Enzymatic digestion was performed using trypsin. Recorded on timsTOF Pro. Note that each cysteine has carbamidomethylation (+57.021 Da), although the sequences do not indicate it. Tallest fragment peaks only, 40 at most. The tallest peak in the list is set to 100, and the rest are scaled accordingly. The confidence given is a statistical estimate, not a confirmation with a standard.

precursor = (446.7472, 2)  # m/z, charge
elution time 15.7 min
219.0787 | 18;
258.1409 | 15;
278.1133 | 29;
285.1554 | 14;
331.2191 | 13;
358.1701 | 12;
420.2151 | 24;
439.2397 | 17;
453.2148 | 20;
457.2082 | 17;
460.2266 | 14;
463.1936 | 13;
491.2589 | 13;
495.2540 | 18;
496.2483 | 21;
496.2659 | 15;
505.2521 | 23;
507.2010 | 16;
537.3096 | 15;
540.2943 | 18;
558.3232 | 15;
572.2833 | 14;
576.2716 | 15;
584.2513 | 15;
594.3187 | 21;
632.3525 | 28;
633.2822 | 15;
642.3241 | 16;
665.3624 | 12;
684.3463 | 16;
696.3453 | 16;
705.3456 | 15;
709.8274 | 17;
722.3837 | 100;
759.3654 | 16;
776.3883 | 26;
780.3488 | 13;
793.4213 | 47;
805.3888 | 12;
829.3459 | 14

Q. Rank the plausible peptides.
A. VANLGYQK
Confidence in the match: good, 95%

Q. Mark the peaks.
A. y4 = 495.2540, y6 = 722.3837, y7 = 793.4213, b3 = 285.1554, y2-NH3 = 258.1409, y6-NH3 = 705.3456, y7-NH3 = 776.3883

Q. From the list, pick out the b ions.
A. b3.

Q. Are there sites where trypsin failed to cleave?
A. It has none.

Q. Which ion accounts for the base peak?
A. You are looking at y6 at m/z 722.3837, which corresponds to the last 6 residues (NLGYQK), charge 1+.

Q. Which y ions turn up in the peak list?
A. y4, y6 and y7.